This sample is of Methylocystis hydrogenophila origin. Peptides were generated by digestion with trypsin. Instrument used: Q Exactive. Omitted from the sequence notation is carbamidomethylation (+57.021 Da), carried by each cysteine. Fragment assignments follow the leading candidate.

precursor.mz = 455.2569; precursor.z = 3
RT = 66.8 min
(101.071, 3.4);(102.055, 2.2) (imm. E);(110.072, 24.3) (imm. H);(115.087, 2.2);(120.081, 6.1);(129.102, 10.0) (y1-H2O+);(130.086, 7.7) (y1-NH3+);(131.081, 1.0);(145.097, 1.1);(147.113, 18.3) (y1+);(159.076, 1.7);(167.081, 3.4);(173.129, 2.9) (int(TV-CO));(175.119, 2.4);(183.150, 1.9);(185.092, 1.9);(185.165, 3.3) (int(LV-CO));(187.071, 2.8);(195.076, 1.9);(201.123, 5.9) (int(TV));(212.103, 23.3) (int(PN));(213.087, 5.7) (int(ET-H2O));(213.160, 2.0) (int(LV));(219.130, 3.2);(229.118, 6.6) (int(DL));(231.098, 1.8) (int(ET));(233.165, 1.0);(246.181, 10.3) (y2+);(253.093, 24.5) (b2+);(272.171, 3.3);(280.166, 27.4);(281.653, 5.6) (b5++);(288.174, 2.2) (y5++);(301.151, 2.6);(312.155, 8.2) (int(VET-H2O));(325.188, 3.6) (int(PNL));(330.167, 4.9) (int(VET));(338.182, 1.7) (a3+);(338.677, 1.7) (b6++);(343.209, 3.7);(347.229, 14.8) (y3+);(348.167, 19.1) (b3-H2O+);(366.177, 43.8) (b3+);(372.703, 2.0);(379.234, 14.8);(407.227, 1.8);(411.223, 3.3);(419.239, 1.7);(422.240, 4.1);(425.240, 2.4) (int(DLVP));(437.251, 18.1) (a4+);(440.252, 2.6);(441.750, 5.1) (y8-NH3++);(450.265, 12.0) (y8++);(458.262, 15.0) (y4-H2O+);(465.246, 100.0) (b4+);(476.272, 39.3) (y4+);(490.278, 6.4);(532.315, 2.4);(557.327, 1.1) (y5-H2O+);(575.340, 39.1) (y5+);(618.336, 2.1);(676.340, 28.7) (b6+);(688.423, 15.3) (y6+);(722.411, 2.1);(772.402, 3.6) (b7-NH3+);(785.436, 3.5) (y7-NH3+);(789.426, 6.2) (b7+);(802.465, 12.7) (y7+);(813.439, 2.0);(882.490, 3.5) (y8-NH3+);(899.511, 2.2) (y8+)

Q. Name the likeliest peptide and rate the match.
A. HDLVPNLVETVK - almost certain
Likely also present: TAQFIGEQFAPR (3+, m/z 455.57): y1+ at 175.119, y2+ at 272.171, b3+ at 301.151, y3+ at 343.209, y4+ at 490.278, y5+ at 618.336